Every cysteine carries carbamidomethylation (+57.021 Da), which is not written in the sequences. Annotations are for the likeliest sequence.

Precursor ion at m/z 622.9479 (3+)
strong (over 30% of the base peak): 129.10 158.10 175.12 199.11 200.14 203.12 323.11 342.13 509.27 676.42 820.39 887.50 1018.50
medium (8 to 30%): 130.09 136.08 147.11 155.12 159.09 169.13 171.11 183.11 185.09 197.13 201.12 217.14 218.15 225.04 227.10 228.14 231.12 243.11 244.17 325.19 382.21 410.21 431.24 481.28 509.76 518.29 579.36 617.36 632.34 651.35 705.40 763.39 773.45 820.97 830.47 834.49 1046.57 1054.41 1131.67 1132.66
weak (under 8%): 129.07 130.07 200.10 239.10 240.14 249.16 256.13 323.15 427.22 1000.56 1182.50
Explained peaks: 147.11 = y1 +K | 218.15 = y2 +A | 1054.41 = y8 | 1182.50 = y9 +K | 231.12 = b2 +MV | 129.10 = y1-H2O | 130.09 = y1-NH3 | 200.14 = y2-H2O | 201.12 = y2-NH3 | 203.12 = a2 | 159.09 = W immonium
Shortlist:
1. MVPEDIKTCCNWDAK | 90%
Mods: only the fixed ones
Formula: C78H123N21O26S3
Calculated monoisotopic mass: 1865.8110 Da
Precursor error: +5.8 ppm
Bonds covered: 5 of 14
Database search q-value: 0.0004
Precursor neutral mass: 1865.822 Da
Another precursor seems to contribute: NLPPSGAVPVTGTPPHVVK [z=3] - 228.14 = b2 | 325.19 = b3 | 509.27 = b5 | 676.42 = y6 | 834.49 = y8

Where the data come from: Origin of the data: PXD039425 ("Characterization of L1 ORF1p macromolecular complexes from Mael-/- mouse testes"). Organism: Mus musculus. Sample conditions: strain: C57BL/6; material: testis extract; genotype: Mael knockout; time: 3 months of age; treatment: anti-ORF1p immunoprecipitation; rnase treatment: none. The digesting enzyme was trypsin. Instrument: Q Exactive; fragmentation: HCD.